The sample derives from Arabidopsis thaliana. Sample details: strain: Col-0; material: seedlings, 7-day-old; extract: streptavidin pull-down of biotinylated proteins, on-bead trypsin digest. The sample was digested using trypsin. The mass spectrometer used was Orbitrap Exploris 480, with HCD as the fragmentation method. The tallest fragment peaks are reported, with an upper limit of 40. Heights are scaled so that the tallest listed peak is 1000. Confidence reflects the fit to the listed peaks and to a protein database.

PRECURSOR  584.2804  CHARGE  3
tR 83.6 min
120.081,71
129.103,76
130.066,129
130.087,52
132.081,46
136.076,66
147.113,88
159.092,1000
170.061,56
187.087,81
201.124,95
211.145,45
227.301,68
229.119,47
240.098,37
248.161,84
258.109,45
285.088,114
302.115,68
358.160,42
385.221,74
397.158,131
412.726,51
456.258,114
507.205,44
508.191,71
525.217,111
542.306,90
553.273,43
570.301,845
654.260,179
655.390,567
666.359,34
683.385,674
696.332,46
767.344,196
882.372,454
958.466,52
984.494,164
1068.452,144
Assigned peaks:
| m/z | ion |
|---|---|
| 147.113 | y1 +K |
| 248.161 | y2 +T |
| 397.158 | y3 +C[Methylthio] |
| 525.217 | y4 +Q |
| 654.260 | y5 +E |
| 767.344 | y6 +L |
| 882.372 | y7 +D |
| 1068.452 | y8 +W |
| 385.221 | b3 +RVE |
| 456.258 | b4 +A |
| 570.301 | b5 +N |
| 683.385 | b6 +I |
| 984.494 | b8 +WD |
| 129.103 | y1-H2O |
| 130.087 | y1-NH3 |
| 507.205 | y4-H2O |
| 508.191 | y4-NH3 |
| 553.273 | b5-NH3 |
| 666.359 | b6-NH3 |
| 542.306 | a5 |
| 655.390 | a6 |
| 201.124 | int(VE-CO) |
| 229.119 | int(VE) |
| 240.098 | int(EQ-H2O) |
| 258.109 | int(EQ) |
| 302.115 | int(WD) |
| 358.160 | int(DLE) |
| 159.092 | W immonium |
Possible identities:
1. RVEANIWDLEQC[Methylthio]TK, 99%
Modifications: methylthio (MMTS) blocking on C12 | Mass error: +0.9 ppm | Explained intensity: 87% | Backbone bonds with an ion: 11 of 13 | Precursor neutral mass: 1749.819 Da | Residues the ladder does not order: R1-E3